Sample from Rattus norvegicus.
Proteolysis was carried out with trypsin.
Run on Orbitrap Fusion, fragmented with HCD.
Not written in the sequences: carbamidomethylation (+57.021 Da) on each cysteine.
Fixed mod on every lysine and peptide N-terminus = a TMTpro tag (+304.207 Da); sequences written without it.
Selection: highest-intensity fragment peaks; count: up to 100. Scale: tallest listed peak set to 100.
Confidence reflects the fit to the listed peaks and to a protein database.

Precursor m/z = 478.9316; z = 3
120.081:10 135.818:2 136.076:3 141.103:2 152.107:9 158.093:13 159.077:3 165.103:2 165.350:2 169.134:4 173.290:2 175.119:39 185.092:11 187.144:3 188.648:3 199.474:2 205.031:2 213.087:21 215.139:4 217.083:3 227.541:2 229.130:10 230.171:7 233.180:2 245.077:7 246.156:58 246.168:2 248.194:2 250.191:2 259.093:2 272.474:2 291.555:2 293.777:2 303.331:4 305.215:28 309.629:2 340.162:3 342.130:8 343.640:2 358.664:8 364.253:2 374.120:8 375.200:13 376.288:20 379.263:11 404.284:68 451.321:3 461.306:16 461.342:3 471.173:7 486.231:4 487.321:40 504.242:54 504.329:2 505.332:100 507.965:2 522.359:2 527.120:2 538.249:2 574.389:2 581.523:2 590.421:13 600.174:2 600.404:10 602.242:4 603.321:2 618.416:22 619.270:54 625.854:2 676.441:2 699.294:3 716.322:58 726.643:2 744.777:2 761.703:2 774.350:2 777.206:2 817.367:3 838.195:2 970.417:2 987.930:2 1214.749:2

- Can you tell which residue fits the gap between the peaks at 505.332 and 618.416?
  Gap of 113.084 observed, consistent with residue mass 113.084 for leucine or isoleucine (L/I).

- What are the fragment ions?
  - y1+, 175.119
- y2+, 246.156
- y3+, 375.200
- y4+, 504.242
- y5+, 619.270
- y6+, 716.322
- y6++, 358.664
- y7+, 817.367
- b1+, 404.284
- b2+, 505.332
- b3+, 618.416
- y1-NH3+, 158.093
- y2-NH3+, 229.130
- y4-H2O+, 486.231
- y5-NH3+, 602.242
- y6-NH3+, 699.294
- b2-H2O+, 487.321
- b3-H2O+, 600.404
- a1+, 376.288
- a3+, 590.421
- internal PD-CO, 185.092
- internal TL-CO, 187.144
- internal PD, 213.087
- internal TL, 215.139
- internal DE-CO, 217.083
- internal DE, 245.077
- internal EE, 259.093
- internal PDE, 342.130
- internal DEE, 374.120
- internal PDEE, 471.173
- cleaved tag, 305.215

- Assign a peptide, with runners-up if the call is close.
  VTLTPDEEAR
P(correct): 99%

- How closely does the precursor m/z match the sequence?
  The expected m/z is 478.9302, making the error +3.0 ppm.